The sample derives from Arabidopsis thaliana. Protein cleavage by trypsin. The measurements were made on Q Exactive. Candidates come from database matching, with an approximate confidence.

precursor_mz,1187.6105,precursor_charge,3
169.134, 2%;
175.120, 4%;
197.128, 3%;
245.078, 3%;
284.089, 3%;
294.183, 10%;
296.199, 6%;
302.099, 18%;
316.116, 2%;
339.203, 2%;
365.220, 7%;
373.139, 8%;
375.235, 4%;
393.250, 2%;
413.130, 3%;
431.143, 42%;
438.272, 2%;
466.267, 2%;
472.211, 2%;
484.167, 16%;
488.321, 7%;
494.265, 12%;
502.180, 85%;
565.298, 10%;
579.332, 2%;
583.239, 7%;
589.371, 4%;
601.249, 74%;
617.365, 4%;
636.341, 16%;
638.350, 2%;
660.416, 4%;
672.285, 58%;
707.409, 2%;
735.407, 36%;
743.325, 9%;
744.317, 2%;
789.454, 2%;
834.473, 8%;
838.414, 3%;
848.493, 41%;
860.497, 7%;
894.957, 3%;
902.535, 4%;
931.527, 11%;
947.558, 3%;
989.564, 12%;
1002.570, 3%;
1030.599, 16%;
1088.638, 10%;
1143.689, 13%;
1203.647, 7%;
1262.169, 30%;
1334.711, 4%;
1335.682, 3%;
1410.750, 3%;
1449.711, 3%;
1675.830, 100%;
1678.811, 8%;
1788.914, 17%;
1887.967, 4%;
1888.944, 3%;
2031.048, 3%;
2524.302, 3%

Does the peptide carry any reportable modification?
Yes. Modification list: acetylation on the N-terminus.

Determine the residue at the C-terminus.
Arginine, R.

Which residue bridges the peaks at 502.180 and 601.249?
gap=99.069; residue=valine (V); residue mass=99.068

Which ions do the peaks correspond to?
175.120 (y1+); 375.235 (y3+); 488.321 (y4+); 617.365 (y5+); 902.535 (y8+); 989.564 (y9+); 1088.638 (y10+); 1334.711 (y12+); 1675.830 (y15+); 838.414 (y15++); 1788.914 (y16+); 894.957 (y16++); 1887.967 (y17+); 1262.169 (y24++); 302.099 (b3+); 431.143 (b4+); 502.180 (b5+); 601.249 (b6+); 672.285 (b7+); 743.325 (b8+); 284.089 (b3-H2O+); 413.130 (b4-H2O+); 484.167 (b5-H2O+); 583.239 (b6-H2O+); 169.134 (PV-CO internal); 197.128 (PV internal); 245.078 (DE internal); 294.183 (VPP internal); 296.199 (PVV internal); 316.116 (DEA internal); 339.203 (VAAP internal); 365.220 (PPVA internal); 373.139 (GDEA internal); 393.250 (PVVP internal); 494.265 (PPVAE internal); 565.298 (PPVAEA internal); 589.371 (PVVPPV internal)

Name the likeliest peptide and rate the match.
1. (+42.01)-SGDEAVAAPVVPPVAEAAVIPEDMDVSTALELTVR | 0.99

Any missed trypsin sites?
Count: 0.

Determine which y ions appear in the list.
y1, y3, y4, y5, y8, y9, y10, y12, y15, y16, y17 and y24.